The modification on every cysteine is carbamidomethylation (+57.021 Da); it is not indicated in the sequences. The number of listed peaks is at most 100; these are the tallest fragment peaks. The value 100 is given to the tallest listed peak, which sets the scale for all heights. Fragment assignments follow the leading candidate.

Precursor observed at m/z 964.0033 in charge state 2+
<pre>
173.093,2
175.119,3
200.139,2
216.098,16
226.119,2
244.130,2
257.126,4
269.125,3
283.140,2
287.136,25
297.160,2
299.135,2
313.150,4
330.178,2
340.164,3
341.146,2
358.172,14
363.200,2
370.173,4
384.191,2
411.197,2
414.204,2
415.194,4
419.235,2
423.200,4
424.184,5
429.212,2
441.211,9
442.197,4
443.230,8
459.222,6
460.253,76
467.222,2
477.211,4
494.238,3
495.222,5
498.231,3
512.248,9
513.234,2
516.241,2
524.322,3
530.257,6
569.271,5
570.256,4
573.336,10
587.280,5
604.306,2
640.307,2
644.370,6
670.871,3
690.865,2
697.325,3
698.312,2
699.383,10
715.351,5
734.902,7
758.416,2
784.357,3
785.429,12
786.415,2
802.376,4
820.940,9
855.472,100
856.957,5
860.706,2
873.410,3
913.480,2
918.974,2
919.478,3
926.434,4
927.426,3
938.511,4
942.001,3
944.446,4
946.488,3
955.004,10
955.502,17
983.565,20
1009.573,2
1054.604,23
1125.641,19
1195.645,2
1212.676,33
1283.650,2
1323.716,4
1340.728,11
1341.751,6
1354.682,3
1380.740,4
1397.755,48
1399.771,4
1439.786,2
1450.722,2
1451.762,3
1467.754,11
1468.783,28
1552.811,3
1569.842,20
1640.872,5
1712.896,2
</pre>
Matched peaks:
m/z 175.119: y1 +R
m/z 363.200: y3 +ST
m/z 460.253: y4 +P
m/z 573.336: y5 +I
m/z 644.370: y6 +A
m/z 758.416: y7 +N
m/z 855.472: y8 +P
m/z 983.565: y9 +K
m/z 1054.604: y10 +A
m/z 1125.641: y11 +A
m/z 1212.676: y12 +S
m/z 1340.728: y13 +Q
m/z 670.871: y13^2
m/z 1397.755: y14 +G
m/z 699.383: y14^2
m/z 1468.783: y15 +A
m/z 734.902: y15^2
m/z 1569.842: y16 +T
m/z 785.429: y16^2
m/z 1640.872: y17 +A
m/z 820.940: y17^2
m/z 913.480: y19^2 +NA
m/z 216.098: b2 +TN
m/z 287.136: b3 +A
m/z 358.172: b4 +A
m/z 459.222: b5 +T
m/z 530.257: b6 +A
m/z 587.280: b7 +G
m/z 802.376: b9 +QS
m/z 873.410: b10 +A
m/z 944.446: b11 +A
m/z 1283.650: b14 +KPN
m/z 1354.682: b15 +A
m/z 1467.754: b16 +I
m/z 443.230: y4-17
m/z 1195.645: y12-17
m/z 1323.716: y13-17
m/z 1380.740: y14-17
m/z 690.865: y14-17^2
m/z 1451.762: y15-17
m/z 1552.811: y16-17
m/z 269.125: b3-18
m/z 340.164: b4-18
m/z 341.146: b4-17
m/z 441.211: b5-18
m/z 442.197: b5-17
m/z 512.248: b6-18
m/z 513.234: b6-17
m/z 569.271: b7-18
m/z 570.256: b7-17
m/z 697.325: b8-18
m/z 698.312: b8-17
m/z 784.357: b9-18
m/z 926.434: b11-18
m/z 927.426: b11-17
m/z 1450.722: b16-17
m/z 330.178: a4
m/z 955.004: prec-18^2
m/z 955.502: prec-17^2
m/z 173.093: int AT
m/z 200.139: int AK
m/z 226.119: int AAT-18
m/z 244.130: int AAT
m/z 257.126: int NAA
m/z 283.140: int PNA
Possible identities:
- TNAATAGQSAAKPNAIPSTR: 0.99
Modifications: none
Monoisotopic mass: 1925.9919 Da
Intensity explained: 87%
Cleavages seen: 18 of 19
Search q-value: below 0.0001
Protein match: non-specific serine/threonine protein kinase (FUG_LOCUS55333, A0A2H3G1G2)
Location: 325-344
Precursor neutral mass: 1925.992 Da

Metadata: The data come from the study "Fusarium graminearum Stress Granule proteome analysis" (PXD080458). The sample originates from Fusarium graminearum. Recorded for this sample: extract: stress granule-enriched fraction. The digest was prepared with trypsin. The mass spectrometer used for acquisition was Q Exactive.